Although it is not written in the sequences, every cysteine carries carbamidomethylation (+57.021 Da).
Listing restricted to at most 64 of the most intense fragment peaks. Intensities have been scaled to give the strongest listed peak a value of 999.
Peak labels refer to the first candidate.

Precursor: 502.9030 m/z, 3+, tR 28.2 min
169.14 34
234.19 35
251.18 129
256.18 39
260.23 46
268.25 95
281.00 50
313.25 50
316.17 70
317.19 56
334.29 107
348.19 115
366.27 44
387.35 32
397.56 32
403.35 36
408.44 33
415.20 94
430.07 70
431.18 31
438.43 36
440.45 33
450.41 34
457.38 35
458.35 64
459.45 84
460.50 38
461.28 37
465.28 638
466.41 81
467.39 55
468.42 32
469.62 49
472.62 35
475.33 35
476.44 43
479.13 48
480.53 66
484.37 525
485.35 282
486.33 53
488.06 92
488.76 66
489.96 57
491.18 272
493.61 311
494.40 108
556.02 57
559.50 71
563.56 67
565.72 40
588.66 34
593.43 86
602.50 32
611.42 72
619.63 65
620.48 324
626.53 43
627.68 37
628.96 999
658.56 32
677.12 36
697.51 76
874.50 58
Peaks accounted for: 251.18 b2 | 268.25 y2 | 459.45 y12-H2O 3+ | 465.28 y12 3+ | 491.18 b9 2+ | 593.43 y10 2+ | 620.48 b11 2+ | 628.96 y11 2+ | 874.50 y7
First choice: IHASSHGCMEELK[Label:13C(6)15N(2)] (confidence 99%)
Modified residues: a heavy SILAC label on K13 | Elemental formula: C55[13C]6H99N17[15N]2O21S2 | Calculated mass: 1505.6846 Da | Precursor error: +1.7 ppm | Bond coverage: 6 of 12 | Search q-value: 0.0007 | Source protein: Ribonuclease J 2 (rnj2, Q99UJ7) | Residues the ladder does not order: S4-H6, G7-M9, L12-K13

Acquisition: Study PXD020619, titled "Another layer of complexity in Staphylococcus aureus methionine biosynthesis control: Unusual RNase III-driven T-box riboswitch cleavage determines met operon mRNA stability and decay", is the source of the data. In terms of species, the sample is from Staphylococcus aureus subsp. aureus str. Newman. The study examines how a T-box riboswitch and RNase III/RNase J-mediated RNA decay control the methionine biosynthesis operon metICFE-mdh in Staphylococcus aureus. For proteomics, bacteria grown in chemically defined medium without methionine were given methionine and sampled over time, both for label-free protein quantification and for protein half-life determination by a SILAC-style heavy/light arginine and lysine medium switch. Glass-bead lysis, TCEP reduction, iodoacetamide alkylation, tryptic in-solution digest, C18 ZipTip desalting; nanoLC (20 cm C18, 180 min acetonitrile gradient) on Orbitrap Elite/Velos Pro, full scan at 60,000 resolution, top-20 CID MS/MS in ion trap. Digestion: trypsin. Fragment ions were generated by CID. Fragment tolerance: 0.5 m/z.